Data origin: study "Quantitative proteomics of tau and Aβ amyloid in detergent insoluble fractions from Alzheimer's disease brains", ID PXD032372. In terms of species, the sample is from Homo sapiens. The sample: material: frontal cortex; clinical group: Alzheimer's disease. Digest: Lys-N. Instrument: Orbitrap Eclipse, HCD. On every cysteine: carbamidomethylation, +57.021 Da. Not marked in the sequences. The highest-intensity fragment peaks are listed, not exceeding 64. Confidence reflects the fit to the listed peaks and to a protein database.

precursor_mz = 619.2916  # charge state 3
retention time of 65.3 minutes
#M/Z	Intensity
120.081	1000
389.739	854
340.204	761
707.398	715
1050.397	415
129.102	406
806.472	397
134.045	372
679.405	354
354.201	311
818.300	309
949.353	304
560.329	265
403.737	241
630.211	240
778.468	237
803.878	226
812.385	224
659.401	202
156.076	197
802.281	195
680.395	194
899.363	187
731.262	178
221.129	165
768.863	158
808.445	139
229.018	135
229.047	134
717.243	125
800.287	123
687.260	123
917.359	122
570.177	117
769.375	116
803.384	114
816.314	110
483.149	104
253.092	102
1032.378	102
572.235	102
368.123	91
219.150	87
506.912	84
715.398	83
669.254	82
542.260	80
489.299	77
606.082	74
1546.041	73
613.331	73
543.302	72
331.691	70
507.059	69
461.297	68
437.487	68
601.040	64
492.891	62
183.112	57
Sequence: KRGFAFVTFDDHDSVD
Confidence: confident
Molecular formula: C83H118N22O27; Calculated monoisotopic mass: 1854.8537 Da; Mass error: -0.4 ppm; Share of listed intensity explained: 52%; Cleavages seen: 11 of 15; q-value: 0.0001
Fragment assignments: 120.08 = immonium F, 134.05 = y1, 253.09 = internal DH, 354.20 = b6^2+, 403.74 = b7^2+, 461.30 = a4, 483.15 = internal DDHD, 489.30 = b4, 543.30 = b5-17, 560.33 = b5, 572.24 = y5, 669.25 = y6-18, 679.41 = a6, 687.26 = y6, 707.40 = b6, 768.86 = b13^2+, 778.47 = a7, 802.28 = y7, 803.38 = b14-18^2+, 803.88 = b14-17^2+, 806.47 = b7, 812.39 = b14^2+, 949.35 = y8, 1032.38 = y9-18, 1050.40 = y9